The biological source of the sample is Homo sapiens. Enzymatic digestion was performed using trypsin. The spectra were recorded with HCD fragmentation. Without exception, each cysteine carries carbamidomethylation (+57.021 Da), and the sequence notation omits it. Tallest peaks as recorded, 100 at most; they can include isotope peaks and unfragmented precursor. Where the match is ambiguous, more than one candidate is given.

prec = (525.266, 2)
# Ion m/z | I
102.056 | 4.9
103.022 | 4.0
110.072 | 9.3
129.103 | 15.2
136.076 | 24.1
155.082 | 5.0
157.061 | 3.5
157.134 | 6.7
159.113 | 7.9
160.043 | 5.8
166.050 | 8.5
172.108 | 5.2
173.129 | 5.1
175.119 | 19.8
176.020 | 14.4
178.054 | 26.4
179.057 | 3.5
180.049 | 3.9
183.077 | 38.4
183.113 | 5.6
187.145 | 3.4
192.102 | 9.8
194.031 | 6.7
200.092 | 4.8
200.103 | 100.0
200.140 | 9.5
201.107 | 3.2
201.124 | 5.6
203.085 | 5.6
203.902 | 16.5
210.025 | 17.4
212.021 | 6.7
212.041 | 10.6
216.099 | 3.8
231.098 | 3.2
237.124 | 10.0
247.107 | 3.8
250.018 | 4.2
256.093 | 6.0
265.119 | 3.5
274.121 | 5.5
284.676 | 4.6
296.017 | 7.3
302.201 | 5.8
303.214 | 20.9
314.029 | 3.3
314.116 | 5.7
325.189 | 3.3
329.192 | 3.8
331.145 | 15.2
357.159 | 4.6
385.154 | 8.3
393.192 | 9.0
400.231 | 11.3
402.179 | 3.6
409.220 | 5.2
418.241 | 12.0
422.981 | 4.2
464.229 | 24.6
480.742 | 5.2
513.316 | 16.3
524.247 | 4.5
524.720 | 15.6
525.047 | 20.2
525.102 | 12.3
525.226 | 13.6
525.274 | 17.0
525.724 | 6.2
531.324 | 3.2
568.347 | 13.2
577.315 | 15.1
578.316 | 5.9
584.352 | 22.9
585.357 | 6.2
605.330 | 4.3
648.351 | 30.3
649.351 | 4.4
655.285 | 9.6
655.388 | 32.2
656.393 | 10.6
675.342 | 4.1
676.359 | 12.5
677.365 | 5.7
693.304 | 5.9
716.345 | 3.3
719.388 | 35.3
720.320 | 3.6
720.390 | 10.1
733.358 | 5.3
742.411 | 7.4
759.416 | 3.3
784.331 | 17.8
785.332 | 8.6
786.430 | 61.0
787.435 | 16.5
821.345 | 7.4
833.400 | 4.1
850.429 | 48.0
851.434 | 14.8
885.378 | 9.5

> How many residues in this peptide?
Length: 10 residues.

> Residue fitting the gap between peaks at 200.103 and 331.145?
Gap: 131.042 | Match: methionine (M) | Residue mass: 131.040

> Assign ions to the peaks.
a2 172.108
y1 175.119
b2-NH3 183.077
b2 200.103
b2 M+1 201.107
int. MAA 274.121
b3-NH3 314.116
y3-CH4SO 329.192
b3 331.145
b4-NH3 385.154
y3 393.192
y4-CH4SO 400.231
b4 402.179
y4 464.229
y5-CH4SO 513.316
y5 577.315
y5 M+1 578.316
y6-CH4SO 584.352
y6-CH4SO M+1 585.357
y6 648.351
y6 M+1 649.351
y7-CH4SO 655.388
y7-CH4SO M+1 656.393
y7 719.388
y7 M+1 720.390
y8-CH4SO 786.430
y8-CH4SO M+1 787.435
y8-NH3 833.400
y8 850.429
y8 M+1 851.434

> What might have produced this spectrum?
AQMAALAAM[+15.9949]R
ID confidence: 99%
Probable co-eluting peptide: YTEMDYAR/2 at m/z 524.72, with b2 265.119, y3 409.220, y4 524.247, y5 655.285, y6 784.331, y7 885.378